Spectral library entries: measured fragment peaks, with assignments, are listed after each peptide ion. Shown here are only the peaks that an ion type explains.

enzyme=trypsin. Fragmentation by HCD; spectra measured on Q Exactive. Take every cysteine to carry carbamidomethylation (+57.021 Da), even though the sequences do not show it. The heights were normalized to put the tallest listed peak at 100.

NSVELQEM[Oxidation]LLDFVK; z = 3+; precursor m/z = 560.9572
120.0809 (100) = imm. F | 129.1022 (41) = y1-H2O | 130.0863 (32) = y1-NH3 | 147.1126 (51) = y1 | 159.1126 (17) = internal SV-CO | 169.0970 (7) = internal SV-H2O | 174.0872 (39) = a2 | 184.0713 (15) = b2-H2O | 187.1075 (17) = internal SV | 197.1284 (20) = y3^2 |
199.1802 (14) = internal LL-CO | 201.1231 (25) = internal VE-CO | 202.0820 (41) = b2 | 215.1388 (20) = internal EL-CO | 225.1231 (10) = internal EL-H2O | 227.1751 (11) = internal LL | 229.1181 (37) = internal VE | 233.1317 (7) = internal M[Oxidation]L-CO | 235.1076 (14) = internal DF-CO | 242.1496 (17) = internal LQ |
243.1338 (6) = internal EL | 246.1808 (26) = y2 | 258.1080 (12) = internal QE | 259.0741 (12) = internal EM[Oxidation]-H2O | 261.1264 (8) = internal M[Oxidation]L | 263.1026 (12) = internal DF | 277.0850 (11) = internal EM[Oxidation] | 283.1398 (23) = b3-H2O | 284.1240 (12) = b3-NH3 | 301.1501 (31) = b3 |
316.1504 (7) = internal SVE | 342.2021 (24) = internal VEL | 353.1815 (12) = internal ELQ-H2O | 362.1715 (6) = internal DFV | 371.1921 (8) = internal ELQ | 376.1866 (15) = internal LDF | 393.2490 (37) = y3 | 405.1433 (8) = internal QEM[Oxidation] | 412.1815 (11) = b4-H2O | 413.1670 (6) = b4-NH3 |
430.1927 (27) = b4 | 475.2563 (8) = internal LDFV | 489.2721 (6) = internal LLDF | 508.2767 (52) = y4 | 525.2681 (11) = b5-H2O | 543.2770 (10) = b5 | 621.3604 (53) = y5 | 734.4439 (53) = y6 | 800.3779 (8) = b7 | 817.4800 (12) = y7-CH4SO |
881.4781 (18) = y7 | 946.5240 (17) = y8-CH4SO | 1010.5223 (20) = y8 | 1074.5802 (7) = y9-CH4SO | 1138.5808 (6) = y9
Estimated confidence: 99%

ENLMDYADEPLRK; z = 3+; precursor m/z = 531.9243
129.1021 (6) = y1-H2O | 136.0755 (68) = imm. Y | 147.1125 (6) = y1 | 187.0711 (8) = internal AD | 200.1391 (11) = y3-NH3^2 | 207.1125 (15) = internal YA-CO | 216.0975 (9) = a2 | 217.1366 (23) = internal LM-CO | 219.0795 (10) = internal MD-CO | 226.0818 (45) = b2-H2O |
227.0664 (6) = b2-NH3 | 228.1340 (6) = internal NL | 235.1073 (12) = internal YA | 244.0922 (35) = b2 | 245.0760 (7) = internal DE | 245.1313 (5) = internal LM | 247.0742 (28) = internal MD | 251.1020 (100) = internal DY-CO | 257.1784 (18) = y4^2 | 279.0969 (45) = internal DY |
286.1868 (4) = y2-NH3 | 303.2132 (11) = y2 | 312.6945 (21) = y5-H2O^2 | 339.1656 (36) = b3-H2O | 350.1341 (21) = internal DYA | 357.1762 (7) = b3 | 360.1578 (16) = internal LMD | 367.2435 (5) = internal PLR | 379.2130 (10) = y6^2 | 410.1349 (21) = internal MDY |
414.7313 (20) = y7^2 | 416.2971 (7) = y3 | 465.1624 (6) = internal DYAD | 496.2613 (36) = y8^2 | 496.3239 (5) = y4-NH3 | 513.3499 (99) = y4 | 544.7716 (7) = y9-H2O^2 | 553.7769 (46) = y9^2 | 610.2919 (4) = y10-H2O^2 | 619.2979 (36) = y10^2 |
624.3823 (12) = y5-H2O | 642.3917 (63) = y5 | 675.8378 (8) = y11^2 | 739.4075 (7) = y6-H2O | 757.4186 (75) = y6 | 810.4432 (4) = y7-H2O | 828.4554 (74) = y7 | 991.5184 (22) = y8 | 1106.5452 (28) = y9 | 1237.5898 (6) = y10
Estimated confidence: 99%

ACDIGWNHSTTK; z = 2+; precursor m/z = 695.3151
101.1074 (3) = imm. K | 110.0715 (13) = imm. H | 129.1022 (89) = y1-H2O | 130.0862 (24) = y1-NH3 | 133.0429 (8) = imm. C(cam) | 147.1126 (45) = y1 | 159.0914 (7) = imm. W | 201.1231 (14) = internal DI-CO | 204.0798 (27) = a2 | 225.0973 (4) = internal HS |
229.1177 (5) = internal DI | 230.1495 (3) = y2-H2O | 232.0747 (57) = b2 | 248.0693 (3) = internal CD-CO | 248.1601 (13) = y2 | 252.1090 (5) = internal NH | 276.0646 (35) = internal CD | 339.1399 (3) = internal NHS | 347.1016 (100) = b3 | 349.2073 (9) = y3 |
389.1489 (6) = internal CDI | 432.1907 (9) = a4 | 436.2397 (19) = y4 | 460.1879 (3) = b4 | 465.7249 (5) = y8^2 | 495.2097 (7) = internal GWNH | 517.2080 (3) = b5 | 522.2675 (5) = y9^2 | 555.2875 (4) = y5-H2O | 573.2987 (19) = y5 |
579.7789 (4) = y10^2 | 651.2856 (3) = y11-NH3^2 | 659.7950 (8) = y11^2 | 670.3192 (3) = y6-NH3 | 687.3449 (20) = y6 | 873.4205 (13) = y7 | 912.4330 (7) = y8-H2O | 913.4204 (9) = y8-NH3 | 930.4418 (57) = y8 | 954.3870 (3) = b8 |
1043.5254 (19) = y9 | 1140.5420 (4) = y10-H2O | 1141.5266 (6) = y10-NH3 | 1158.5540 (26) = y10
Estimated confidence: 99%

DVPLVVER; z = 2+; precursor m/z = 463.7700
70.0658 (100) = imm. P | 72.0814 (14) = imm. V | 84.0449 (2) = imm. E-H2O | 86.0969 (81) = imm. L/I | 88.0398 (1) = a1 | 102.0553 (6) = imm. E | 158.0921 (2) = y1-NH3 | 175.1189 (19) = y1 | 183.1492 (68) = internal PL-CO | 187.1077 (89) = a2 |
199.1437 (2) = internal VV | 211.1440 (42) = internal PL | 215.1025 (10) = b2 | 287.1348 (3) = y2-NH3 | 304.1613 (4) = y2 | 310.2124 (8) = internal VPL | 312.1547 (2) = b3 | 356.7210 (49) = y6^2 | 386.2030 (2) = y3-NH3 | 403.2296 (19) = y3 |
409.2791 (1) = internal VPLV | 502.2983 (71) = y4 | 615.3821 (37) = y5 | 712.4346 (43) = y6
Estimated confidence: 99%

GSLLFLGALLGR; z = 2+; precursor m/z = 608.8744
86.0968 (100) = imm. L/I | 112.0870 (2) = imm. R-NH3 | 120.0807 (27) = imm. F | 127.0500 (2) = b2-H2O | 143.1177 (2) = internal LG-CO | 157.1333 (3) = internal AL-CO | 158.0922 (4) = y1-NH3 | 171.1124 (3) = internal LG | 173.1281 (3) = internal SL-CO | 175.1185 (11) = y1 |
185.1282 (2) = internal AL | 199.1801 (6) = internal LL-CO | 201.1229 (4) = internal SL | 215.1136 (3) = y2-NH3 | 227.1750 (5) = internal LL | 232.1398 (15) = y2 | 233.1642 (10) = internal LF-CO | 240.1337 (46) = b3-H2O | 242.1492 (7) = internal LGA | 258.1442 (22) = b3 |
261.1591 (8) = internal LF | 318.1805 (2) = internal FLG | 328.1988 (2) = y3-NH3 | 343.2330 (5) = a4 | 345.2237 (6) = y3 | 353.2174 (3) = b4-H2O | 355.2334 (3) = internal LGAL | 371.2281 (6) = b4 | 374.2431 (2) = internal LLF | 389.2180 (2) = internal FLGA |
458.3077 (5) = y4 | 490.3009 (4) = a5 | 500.2860 (3) = b5-H2O | 518.2985 (2) = b5 | 529.3443 (8) = y5 | 586.3658 (51) = y6 | 699.4493 (36) = y7 | 846.5173 (44) = y8 | 959.6009 (11) = y9
Estimated confidence: 99%